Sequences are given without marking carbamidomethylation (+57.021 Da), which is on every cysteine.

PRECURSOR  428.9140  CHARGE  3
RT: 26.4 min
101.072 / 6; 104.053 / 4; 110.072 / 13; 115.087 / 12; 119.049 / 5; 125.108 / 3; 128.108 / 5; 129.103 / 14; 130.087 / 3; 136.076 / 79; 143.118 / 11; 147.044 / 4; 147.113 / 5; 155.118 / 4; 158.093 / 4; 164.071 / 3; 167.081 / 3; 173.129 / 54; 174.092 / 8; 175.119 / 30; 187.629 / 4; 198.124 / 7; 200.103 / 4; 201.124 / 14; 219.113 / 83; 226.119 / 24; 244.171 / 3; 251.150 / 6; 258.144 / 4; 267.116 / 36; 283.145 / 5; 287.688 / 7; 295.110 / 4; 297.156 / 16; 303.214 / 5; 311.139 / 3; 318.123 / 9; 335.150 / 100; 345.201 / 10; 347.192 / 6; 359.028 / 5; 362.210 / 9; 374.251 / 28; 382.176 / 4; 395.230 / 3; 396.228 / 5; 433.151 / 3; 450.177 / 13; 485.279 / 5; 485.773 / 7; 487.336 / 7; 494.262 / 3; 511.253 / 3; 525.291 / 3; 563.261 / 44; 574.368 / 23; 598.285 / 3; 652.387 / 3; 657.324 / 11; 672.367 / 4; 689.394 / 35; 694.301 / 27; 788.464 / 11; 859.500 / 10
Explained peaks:
* 175.119 = y1+ +R
* 303.214 = y2+ +K
* 374.251 = y3+ +A
* 187.629 = y3++
* 487.336 = y4+ +I
* 244.171 = y4++
* 574.368 = y5+ +S
* 287.688 = y5++
* 689.394 = y6+ +N[+0.9840]
* 345.201 = y6++
* 788.464 = y7+ +V
* 859.500 = y8+ +A
* 362.210 = y10+++ +PQ
* 201.124 = b2+ +LS
* 158.093 = y1-NH3+
* 672.367 = y6-NH3+
* 485.279 = y9-H2O++
* 485.773 = y9-NH3++
* 173.129 = a2+
* 297.156 = int(PQA)
* 511.253 = int(PQAVN[+0.9840])
* 598.285 = int(PQAVN[+0.9840]S)
* 101.072 = imm Q
Candidates:
1. LSPQAVN[+0.9840]SIAKR, probability 99%
Chemical formula: C55H97N17O18
Theoretical neutral mass: 1283.7197 Da
Precursor mass error: +0.3 ppm
Matched intensity: 33%
Bonds covered: 9 of 11
Taxon: Homo sapiens
Neutral mass: 1283.720 Da
Stretches of unproven order: L1-S2, P3-Q4

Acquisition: Sample: Homo sapiens. Protease: trypsin. Fragmentation = HCD.